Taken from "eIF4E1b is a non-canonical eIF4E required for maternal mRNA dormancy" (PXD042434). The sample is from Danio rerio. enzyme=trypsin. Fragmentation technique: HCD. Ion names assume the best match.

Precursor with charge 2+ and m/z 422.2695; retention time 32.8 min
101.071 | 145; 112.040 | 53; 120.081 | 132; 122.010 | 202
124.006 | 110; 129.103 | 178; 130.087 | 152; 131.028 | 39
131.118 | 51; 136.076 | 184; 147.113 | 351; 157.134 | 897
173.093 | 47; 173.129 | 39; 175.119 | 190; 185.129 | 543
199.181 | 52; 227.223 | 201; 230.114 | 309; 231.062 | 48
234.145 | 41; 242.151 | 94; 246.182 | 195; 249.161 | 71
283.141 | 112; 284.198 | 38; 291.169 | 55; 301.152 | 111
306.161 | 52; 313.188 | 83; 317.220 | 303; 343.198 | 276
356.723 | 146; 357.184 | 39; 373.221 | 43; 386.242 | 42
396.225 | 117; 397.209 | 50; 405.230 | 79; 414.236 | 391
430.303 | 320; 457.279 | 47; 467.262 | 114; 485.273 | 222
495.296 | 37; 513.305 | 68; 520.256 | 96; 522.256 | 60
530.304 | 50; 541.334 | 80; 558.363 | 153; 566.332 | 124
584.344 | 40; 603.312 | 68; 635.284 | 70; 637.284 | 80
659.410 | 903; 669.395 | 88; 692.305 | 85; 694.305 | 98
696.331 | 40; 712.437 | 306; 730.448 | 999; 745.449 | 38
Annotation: imm(Q) at 101.071 | y1-18 at 129.103 | y1-17 at 130.087 | y1 at 147.113 | a2 at 157.134 | int. AT at 173.093 | b2 at 185.129 | int. TQ at 230.114 | int. QL at 242.151 | y2 at 246.182 | int. ATQ-18 at 283.141 | int. LAV at 284.198 | int. ATQ at 301.152 | int. QLA at 313.188 | y3 at 317.220 | int. TQL at 343.198 | y7-18^2 at 356.723 | a4 at 386.242 | b4-18 at 396.225 | b4-17 at 397.209 | b4 at 414.236 | y4 at 430.303 | y5-17 at 541.334 | y5 at 558.363 | y6 at 659.410 | y7-18 at 712.437 | y7 at 730.448
Proposed peptide: IATQLAVK (99%)
Formula: C38H70N10O11
Calculated monoisotopic mass: 842.5226 Da
Mass error: +2.2 ppm
Protein match: T-complex protein 1 subunit eta (cct7, Q8JHG7)
Observed mass: 842.524 Da
Order taken from the database: none